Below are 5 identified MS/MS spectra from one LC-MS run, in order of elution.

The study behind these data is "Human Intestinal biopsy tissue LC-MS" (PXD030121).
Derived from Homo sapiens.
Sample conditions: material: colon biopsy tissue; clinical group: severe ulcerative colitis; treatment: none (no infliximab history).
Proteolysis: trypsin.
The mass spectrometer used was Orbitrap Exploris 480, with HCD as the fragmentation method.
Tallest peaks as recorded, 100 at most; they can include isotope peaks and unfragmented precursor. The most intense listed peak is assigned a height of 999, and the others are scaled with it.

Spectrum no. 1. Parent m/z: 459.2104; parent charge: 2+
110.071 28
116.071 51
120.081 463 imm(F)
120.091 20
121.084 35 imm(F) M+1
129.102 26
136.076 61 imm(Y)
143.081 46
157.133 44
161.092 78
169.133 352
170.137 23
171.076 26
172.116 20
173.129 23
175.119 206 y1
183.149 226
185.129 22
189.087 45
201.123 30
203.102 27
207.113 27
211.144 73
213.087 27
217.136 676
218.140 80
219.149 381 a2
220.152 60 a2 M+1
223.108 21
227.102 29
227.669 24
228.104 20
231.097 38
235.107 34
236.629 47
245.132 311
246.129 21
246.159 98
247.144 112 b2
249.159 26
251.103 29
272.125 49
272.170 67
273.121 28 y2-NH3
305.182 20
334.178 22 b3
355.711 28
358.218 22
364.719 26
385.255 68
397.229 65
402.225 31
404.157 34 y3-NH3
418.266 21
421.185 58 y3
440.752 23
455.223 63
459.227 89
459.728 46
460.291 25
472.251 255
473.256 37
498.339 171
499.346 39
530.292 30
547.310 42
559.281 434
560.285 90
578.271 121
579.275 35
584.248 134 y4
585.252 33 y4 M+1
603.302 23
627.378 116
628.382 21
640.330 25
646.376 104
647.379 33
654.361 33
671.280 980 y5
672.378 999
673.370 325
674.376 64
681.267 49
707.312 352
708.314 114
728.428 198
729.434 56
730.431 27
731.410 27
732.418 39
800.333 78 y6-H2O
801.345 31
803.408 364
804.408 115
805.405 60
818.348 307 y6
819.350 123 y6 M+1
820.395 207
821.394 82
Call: VFSYMDR
Confidence: near certain, 99%
Mass error: -5.5 ppm; Bond coverage: 5 of 6; Protein: Antigen peptide transporter 2 (TAP2, Q03519); Measured neutral mass: 916.406 Da

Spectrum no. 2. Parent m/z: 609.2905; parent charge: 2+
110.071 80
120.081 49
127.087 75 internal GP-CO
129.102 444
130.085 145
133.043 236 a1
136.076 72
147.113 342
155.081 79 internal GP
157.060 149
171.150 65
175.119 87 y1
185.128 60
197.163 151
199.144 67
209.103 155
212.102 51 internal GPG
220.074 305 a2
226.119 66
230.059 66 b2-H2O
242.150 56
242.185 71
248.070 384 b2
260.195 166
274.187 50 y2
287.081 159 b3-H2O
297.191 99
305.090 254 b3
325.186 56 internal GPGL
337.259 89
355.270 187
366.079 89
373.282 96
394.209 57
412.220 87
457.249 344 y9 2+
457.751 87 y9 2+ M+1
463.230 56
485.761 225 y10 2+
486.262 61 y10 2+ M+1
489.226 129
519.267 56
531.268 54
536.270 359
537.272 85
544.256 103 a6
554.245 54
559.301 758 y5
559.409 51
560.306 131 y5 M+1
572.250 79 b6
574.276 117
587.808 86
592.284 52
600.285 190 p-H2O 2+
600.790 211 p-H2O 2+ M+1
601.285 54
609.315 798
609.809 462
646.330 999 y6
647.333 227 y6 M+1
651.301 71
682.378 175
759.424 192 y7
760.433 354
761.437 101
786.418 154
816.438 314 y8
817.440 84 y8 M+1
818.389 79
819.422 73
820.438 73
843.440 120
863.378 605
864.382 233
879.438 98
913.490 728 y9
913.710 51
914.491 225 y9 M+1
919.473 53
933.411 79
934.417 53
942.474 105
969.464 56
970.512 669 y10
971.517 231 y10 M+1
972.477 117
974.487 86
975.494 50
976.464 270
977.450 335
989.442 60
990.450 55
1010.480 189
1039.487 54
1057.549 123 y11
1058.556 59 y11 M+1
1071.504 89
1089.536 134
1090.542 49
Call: C[+57.0215]SGPGLSPGMVR
Confidence: near certain, 99%
Mass error: -2.3 ppm; Bond coverage: 9 of 11; Protein: Filamin-A (FLNA, P21333); Measured neutral mass: 1216.566 Da
Probable co-eluting peptide: KLLPDDPYEK/2 at m/z 609.33, with y1 at 147.113; b2 at 242.185; b3 at 355.270; y4 at 536.270; y5 at 651.301; b6 at 682.378; y7 at 863.378; y8 at 976.464

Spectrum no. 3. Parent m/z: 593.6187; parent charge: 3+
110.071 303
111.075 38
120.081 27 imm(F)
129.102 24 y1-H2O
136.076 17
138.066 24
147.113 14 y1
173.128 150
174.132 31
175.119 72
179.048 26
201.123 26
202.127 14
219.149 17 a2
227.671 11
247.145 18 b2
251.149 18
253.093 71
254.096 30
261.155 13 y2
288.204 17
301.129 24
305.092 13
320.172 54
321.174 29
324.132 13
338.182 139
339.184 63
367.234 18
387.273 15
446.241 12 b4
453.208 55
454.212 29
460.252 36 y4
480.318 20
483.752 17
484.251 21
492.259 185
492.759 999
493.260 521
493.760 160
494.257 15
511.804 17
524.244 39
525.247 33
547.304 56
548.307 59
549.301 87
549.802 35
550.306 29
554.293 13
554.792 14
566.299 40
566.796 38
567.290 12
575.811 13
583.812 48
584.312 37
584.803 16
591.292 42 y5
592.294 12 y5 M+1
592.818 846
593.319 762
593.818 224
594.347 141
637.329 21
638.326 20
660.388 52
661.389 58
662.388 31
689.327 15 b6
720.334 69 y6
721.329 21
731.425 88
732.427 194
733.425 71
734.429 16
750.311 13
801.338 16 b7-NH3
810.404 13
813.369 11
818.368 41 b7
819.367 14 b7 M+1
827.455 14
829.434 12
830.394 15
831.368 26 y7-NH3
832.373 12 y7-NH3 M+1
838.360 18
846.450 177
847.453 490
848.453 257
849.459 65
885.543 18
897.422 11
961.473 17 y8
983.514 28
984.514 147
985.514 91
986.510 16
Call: VFAQNEEIQEMAQNK
Confidence: very likely, 90%
Mass error: +2.1 ppm; Bond coverage: 9 of 14; Protein: Anterior gradient protein 3 (AGR3, Q8TD06); Measured neutral mass: 1777.834 Da

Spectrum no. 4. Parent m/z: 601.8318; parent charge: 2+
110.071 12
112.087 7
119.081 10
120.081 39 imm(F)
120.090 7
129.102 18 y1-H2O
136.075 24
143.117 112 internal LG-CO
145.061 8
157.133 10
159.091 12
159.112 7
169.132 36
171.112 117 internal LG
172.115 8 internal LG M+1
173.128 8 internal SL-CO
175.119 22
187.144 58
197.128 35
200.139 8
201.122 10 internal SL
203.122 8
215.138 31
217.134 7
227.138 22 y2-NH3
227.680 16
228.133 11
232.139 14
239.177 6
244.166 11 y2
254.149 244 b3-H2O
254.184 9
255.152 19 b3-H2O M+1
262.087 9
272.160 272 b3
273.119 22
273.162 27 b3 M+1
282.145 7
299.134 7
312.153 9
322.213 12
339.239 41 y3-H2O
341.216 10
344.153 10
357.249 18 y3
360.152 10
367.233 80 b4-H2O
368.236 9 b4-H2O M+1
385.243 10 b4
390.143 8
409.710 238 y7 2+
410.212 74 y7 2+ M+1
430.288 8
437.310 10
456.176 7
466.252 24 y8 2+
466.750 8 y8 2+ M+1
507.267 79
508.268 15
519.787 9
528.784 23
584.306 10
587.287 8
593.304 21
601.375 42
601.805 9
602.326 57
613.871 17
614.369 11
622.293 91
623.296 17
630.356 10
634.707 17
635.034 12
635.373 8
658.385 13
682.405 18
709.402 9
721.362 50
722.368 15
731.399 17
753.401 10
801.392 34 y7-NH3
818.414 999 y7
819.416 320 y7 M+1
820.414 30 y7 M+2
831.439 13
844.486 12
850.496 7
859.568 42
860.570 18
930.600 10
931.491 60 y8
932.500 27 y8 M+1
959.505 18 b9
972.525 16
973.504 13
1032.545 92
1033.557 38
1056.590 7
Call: ASLLGC[+57.0215]PFLPK
Confidence: very likely, 90%
Mass error: -3.2 ppm; Bond coverage: 4 of 10; Protein: Prickle-like protein 1 (PRICKLE1, Q96MT3); Measured neutral mass: 1201.649 Da

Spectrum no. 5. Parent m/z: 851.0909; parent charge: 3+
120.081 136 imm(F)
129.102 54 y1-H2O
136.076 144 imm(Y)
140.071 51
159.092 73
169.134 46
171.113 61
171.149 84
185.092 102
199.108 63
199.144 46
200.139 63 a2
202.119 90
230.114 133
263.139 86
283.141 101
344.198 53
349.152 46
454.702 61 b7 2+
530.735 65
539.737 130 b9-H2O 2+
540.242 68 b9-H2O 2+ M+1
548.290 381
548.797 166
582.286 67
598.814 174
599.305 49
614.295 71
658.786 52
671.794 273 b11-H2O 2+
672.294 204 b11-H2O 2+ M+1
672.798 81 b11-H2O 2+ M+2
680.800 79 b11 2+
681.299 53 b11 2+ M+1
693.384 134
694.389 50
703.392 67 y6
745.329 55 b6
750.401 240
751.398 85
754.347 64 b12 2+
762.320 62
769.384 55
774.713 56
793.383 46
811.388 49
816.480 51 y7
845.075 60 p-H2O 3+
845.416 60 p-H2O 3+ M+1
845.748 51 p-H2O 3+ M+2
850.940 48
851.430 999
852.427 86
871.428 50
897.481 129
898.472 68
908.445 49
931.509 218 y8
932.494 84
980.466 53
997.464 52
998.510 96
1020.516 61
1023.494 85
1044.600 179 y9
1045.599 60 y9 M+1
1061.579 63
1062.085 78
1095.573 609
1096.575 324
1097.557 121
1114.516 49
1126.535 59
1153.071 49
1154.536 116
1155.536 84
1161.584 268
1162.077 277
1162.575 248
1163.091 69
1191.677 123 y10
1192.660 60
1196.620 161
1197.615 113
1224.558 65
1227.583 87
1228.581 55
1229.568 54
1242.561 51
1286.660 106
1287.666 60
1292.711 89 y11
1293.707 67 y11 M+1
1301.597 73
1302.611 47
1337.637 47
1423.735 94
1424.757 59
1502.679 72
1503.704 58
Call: NLQHHDYSTYTFLDLNLELSK
Confidence: near certain, 99%
Mass error: +4.6 ppm; Bond coverage: 8 of 20; Protein: NADH dehydrogenase [ubiquinone] flavoprotein 3, mitochondrial (NDUFV3, P56181); Measured neutral mass: 2550.251 Da